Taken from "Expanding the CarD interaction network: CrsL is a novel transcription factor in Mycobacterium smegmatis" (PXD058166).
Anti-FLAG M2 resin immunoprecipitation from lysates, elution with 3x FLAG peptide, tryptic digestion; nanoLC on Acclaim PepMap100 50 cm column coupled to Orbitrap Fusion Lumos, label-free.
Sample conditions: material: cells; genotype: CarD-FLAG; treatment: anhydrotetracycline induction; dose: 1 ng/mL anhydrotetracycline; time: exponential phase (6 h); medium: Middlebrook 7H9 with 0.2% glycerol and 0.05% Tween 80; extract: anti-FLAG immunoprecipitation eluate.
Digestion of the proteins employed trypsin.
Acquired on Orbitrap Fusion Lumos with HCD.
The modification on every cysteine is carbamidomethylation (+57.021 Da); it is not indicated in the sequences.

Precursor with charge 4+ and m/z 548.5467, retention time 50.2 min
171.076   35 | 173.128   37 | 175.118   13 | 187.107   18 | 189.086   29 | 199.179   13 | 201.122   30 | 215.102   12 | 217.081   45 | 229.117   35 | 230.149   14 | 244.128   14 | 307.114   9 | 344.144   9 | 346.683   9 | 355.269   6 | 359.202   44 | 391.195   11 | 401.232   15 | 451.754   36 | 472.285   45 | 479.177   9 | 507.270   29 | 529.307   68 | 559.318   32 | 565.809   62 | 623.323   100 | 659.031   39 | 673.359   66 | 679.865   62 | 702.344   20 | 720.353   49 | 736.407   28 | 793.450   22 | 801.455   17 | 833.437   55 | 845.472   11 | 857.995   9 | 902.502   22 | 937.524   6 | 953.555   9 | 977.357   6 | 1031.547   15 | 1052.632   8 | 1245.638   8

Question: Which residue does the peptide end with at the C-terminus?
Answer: R (arginine).

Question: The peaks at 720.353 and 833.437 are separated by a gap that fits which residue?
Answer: Here the gap is 113.084, a match for leucine or isoleucine (L/I) with its residue mass of 113.084.

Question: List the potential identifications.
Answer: TDFDKLIIDVETKNSISPR
How sure: 0.99

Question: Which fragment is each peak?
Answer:
y11^2	623.32
y6	673.36
y10^2	565.81
y12^2	679.87
b7	833.44
b6	720.35
b2	217.08
y4	472.29
y3	359.20
y17^3	659.03
internal SI-28	173.13
y8^2	451.75
internal ID	229.12
y5	559.32
internal SI	201.12
a2	189.09
y9-18^2	507.27
y13^2	736.41
y8	902.50
b6-18	702.34
internal DV-28	187.11
y7	801.46
y9	1031.55
y7^2	401.23
internal DK	244.13
internal TK	230.15
y1	175.12
internal DV	215.10
internal FDK	391.20
b4	479.18
internal DVE	344.14
y11	1245.64
internal KLI	355.27